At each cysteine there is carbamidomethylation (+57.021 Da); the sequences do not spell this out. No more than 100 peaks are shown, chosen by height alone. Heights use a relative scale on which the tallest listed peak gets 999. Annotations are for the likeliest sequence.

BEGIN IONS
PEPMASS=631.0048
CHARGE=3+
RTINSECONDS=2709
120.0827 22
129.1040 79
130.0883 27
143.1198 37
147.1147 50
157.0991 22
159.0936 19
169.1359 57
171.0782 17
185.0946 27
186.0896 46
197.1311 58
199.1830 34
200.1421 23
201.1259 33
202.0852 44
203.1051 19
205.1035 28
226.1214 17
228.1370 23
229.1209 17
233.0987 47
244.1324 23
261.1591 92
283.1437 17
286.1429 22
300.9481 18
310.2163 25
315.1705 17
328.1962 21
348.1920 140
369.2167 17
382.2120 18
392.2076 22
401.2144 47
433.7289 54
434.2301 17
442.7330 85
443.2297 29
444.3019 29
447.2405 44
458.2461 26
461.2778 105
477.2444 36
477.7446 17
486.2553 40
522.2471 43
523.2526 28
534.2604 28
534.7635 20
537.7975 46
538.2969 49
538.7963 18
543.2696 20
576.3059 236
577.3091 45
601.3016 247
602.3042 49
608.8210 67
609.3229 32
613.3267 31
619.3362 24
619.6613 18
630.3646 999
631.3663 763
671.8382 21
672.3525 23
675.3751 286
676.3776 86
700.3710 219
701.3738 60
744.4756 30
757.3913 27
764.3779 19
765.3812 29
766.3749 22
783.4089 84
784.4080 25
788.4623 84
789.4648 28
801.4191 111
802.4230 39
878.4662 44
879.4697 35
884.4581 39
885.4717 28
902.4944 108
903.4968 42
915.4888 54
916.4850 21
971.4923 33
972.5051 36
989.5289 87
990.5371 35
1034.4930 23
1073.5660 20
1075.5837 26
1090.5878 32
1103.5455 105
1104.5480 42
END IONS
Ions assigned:
m/z 147.1147: y1
m/z 261.1591: y2
m/z 348.1920: y3
m/z 461.2778: y4
m/z 576.3059: y5
m/z 675.3751: y6
m/z 788.4623: y7
m/z 1090.5878: y10
m/z 601.3016: b5
m/z 700.3710: b6
m/z 801.4191: b7
m/z 401.2144: b7²⁺
m/z 1103.5455: b10
m/z 608.8210: b11²⁺
m/z 129.1040: y1-H2O
m/z 130.0883: y1-NH3
m/z 244.1324: y2-NH3
m/z 972.5051: y9-NH3
m/z 1073.5660: y10-NH3
m/z 783.4089: b7-H2O
m/z 392.2076: b7-H2O²⁺
m/z 884.4581: b8-H2O
m/z 442.7330: b8-H2O²⁺
m/z 971.4923: b9-H2O
m/z 543.2696: b10-H2O²⁺
m/z 185.0946: TT-H2O internal
m/z 200.1421: NL-CO internal
m/z 201.1259: VT internal
m/z 202.0852: SN internal
m/z 203.1051: TT internal
m/z 228.1370: NL internal
m/z 229.1209: DI internal
m/z 315.1705: SNL internal
m/z 577.3091: y5 iso1
m/z 602.3042: b5 iso1
m/z 609.3229: b11²⁺ iso1
m/z 676.3776: y6 iso1
m/z 701.3738: b6 iso1
m/z 784.4080: b7-H2O iso1
m/z 789.4648: y7 iso1
m/z 802.4230: b7 iso1
m/z 1104.5480: b10 iso1
Sequence: TRDIDVTTSNLVDISNK [0.99]
Mods: none | Monoisotopic mass: 1889.9694 Da | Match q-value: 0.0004
Probable second peptide in the scan: ANPVILEPMM[Oxidation]K/2 at m/z 629.84, with b2 186.0896, b3 283.1437, b4 382.2120, y4 522.2471, y6 764.3779

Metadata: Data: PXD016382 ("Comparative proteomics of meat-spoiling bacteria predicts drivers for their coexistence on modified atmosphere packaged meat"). Sample details: material: bacterial cells; medium: meat simulation medium; time: exponential growth phase. Cleaved with trypsin. MS2 spectra: HCD, acquired on Q Exactive HF-X.